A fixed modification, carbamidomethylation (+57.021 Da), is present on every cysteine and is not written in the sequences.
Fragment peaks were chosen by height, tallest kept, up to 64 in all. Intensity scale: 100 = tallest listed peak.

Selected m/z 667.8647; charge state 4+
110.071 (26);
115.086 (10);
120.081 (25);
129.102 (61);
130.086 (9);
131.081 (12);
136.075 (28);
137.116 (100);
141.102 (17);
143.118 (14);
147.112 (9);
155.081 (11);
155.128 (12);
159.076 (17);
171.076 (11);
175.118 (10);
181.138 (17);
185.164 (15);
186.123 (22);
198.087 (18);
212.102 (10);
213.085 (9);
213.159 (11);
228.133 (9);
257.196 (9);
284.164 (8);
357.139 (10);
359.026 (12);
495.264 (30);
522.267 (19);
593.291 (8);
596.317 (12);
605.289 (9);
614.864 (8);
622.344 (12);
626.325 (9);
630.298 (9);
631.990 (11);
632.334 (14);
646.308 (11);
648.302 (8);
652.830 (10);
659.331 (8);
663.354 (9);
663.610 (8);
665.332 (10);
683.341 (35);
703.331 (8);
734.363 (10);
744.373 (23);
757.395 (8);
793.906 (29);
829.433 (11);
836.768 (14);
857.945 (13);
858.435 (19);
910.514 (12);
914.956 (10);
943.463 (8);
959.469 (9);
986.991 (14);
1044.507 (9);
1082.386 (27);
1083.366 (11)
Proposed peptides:
1. KKLVINSGNGAVEDRKPSGLNGEASK (fairly confident, 90%)
Precursor mass error: -0.3 ppm; Explained intensity: 26%; Bonds covered: 12 of 25; Protein: CD44 antigen (CD44, P16070); Measured neutral mass: 2667.430 Da; Order not fixed by the main ion series: L3-N6, E13-D14, R15-K16, P17-L20, N21-S25
Matched peaks:
129.10 → b2++
793.91 → y15++
744.37 → y14++
986.99 → y20++
857.95 → y17++
622.34 → y12++
829.43 → y16++
914.96 → y18++
663.35 → prec-H2O++++
130.09 → y1-NH3
147.11 → y1
228.13 → internal GAV
605.29 → y6
959.47 → y10
257.20 → b2
663.61 → prec-NH3++++
943.46 → y19++
757.40 → y8-H2O

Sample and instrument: This sample is of Homo sapiens origin. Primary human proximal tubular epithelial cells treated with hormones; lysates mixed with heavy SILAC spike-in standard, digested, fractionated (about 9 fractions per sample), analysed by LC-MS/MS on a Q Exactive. Experimental condition: material: primary proximal tubular epithelial cells; method: SILAC spike-in (heavy reference), Q Exactive. Fragment ions were generated by HCD.